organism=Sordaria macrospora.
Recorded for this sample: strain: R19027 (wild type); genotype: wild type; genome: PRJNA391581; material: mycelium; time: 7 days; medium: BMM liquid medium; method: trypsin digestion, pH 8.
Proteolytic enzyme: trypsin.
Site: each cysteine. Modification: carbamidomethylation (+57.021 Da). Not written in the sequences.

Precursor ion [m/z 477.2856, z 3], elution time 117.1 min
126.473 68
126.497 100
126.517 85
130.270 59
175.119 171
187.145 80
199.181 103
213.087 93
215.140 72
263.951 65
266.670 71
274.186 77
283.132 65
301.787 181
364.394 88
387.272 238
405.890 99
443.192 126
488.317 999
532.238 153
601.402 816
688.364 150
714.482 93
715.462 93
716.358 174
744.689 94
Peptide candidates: {"APDFTALILTLVR": "99%"}
Formula: C67H112N16O18
Explained intensity: 71%
Bond coverage: 7 of 12
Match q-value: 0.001
Observed mass: 1428.835 Da
Termini: one end was not made by the enzyme
Order not fixed by the main ion series: A1-T5, A6-L7
Fragment assignments: y1 +R 175.119, y2 +V 274.186, y3 +L 387.272, y4 +T 488.317, y5 +L 601.402, y6 +I 714.482, b5 532.238, b7 +AL 716.358, a7 688.364, int LT-CO 187.145, int PD 213.087, int LT 215.140